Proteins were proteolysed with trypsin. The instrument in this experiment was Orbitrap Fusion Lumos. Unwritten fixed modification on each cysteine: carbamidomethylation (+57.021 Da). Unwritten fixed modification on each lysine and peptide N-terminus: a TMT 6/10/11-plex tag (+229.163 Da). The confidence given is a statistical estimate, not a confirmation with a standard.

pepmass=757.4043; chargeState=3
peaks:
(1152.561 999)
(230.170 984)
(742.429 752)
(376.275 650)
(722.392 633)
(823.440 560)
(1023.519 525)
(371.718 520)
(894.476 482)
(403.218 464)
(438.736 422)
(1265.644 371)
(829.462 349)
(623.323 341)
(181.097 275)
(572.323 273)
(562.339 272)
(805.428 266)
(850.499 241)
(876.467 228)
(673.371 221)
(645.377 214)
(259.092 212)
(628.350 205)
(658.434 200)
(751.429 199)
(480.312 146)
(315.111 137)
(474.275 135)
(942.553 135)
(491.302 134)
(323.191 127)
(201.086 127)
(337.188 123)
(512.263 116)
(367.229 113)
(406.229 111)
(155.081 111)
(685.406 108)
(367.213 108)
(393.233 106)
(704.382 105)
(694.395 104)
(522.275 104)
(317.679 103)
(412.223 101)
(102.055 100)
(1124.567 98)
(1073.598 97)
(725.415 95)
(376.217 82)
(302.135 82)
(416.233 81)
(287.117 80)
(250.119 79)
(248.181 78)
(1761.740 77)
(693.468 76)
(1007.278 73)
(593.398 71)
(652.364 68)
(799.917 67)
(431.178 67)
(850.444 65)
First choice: YETVTAQELLSPM[Oxidation]ADK - likely, 80% / YETVTAEQLLSPM[Oxidation]ADK - long shot, 15%
Labelled peaks (top candidate): 230.170: whole tag, 742.429: y5-CH4SO, 376.275: y1, 722.392: b4, 823.440: b5, 894.476: b6, 829.462: y6-CH4SO, 623.323: b3, 562.339: y3, 805.428: b5-H2O, 876.467: b6-H2O, 645.377: y4-CH4SO, 474.275: y2-NH3, 491.302: y2, 393.233: b1, 704.382: b4-H2O, 694.395: a4, 522.275: b2, 102.055: imm(E)